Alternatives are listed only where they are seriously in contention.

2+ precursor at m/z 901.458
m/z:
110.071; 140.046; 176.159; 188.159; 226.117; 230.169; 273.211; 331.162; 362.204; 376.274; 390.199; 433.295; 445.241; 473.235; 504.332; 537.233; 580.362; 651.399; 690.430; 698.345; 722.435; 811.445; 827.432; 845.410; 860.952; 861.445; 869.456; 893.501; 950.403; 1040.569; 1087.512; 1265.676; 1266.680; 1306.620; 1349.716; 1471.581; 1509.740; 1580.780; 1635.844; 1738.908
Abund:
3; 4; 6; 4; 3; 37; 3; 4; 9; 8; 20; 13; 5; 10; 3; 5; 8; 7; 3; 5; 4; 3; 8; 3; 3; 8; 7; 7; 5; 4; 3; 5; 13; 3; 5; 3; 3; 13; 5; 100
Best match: (tmt)-C(cam)M(ox)PQFGNAAFGK(tmt)
ID confidence: 99%
Mods: a TMT 6/10/11-plex tag on the N-terminus, carbamidomethylation on C1, oxidation on M2 and a TMT 6/10/11-plex tag on K12 | Calculated mass: 1800.9057 Da | Explained intensity: 43% | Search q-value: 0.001 | Protein: Laminin subunit gamma-1 (NEMVEDRAFT_v1g119462, A7SIF3) | Position in protein: 31-42 | Protein's organism: Nematostella vectensis | Residues the ladder does not order: P3-Q4, G6-N7
Peak assignments: 230.169 -> intact tag | 362.204 -> a1 | 376.274 -> y1 | 390.199 -> b1 | 433.295 -> y2 | 473.235 -> b2-64 | 537.233 -> b2 | 580.362 -> y3 | 651.399 -> y4 | 698.345 -> y11-17^2+ | 722.435 -> y5 | 845.410 -> b5-64 | 869.456 -> precursor-64^2+ | 893.501 -> y7 | 1040.569 -> y8 | 1087.512 -> b8-64 | 1265.676 -> y10

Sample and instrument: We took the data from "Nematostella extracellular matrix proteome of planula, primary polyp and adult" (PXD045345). Species sampled: Nematostella vectensis. Experimental condition: material: decellularized mesoglea (extracellular matrix). Peptides were produced with trypsin as the protease. Spectrometer: Q Exactive.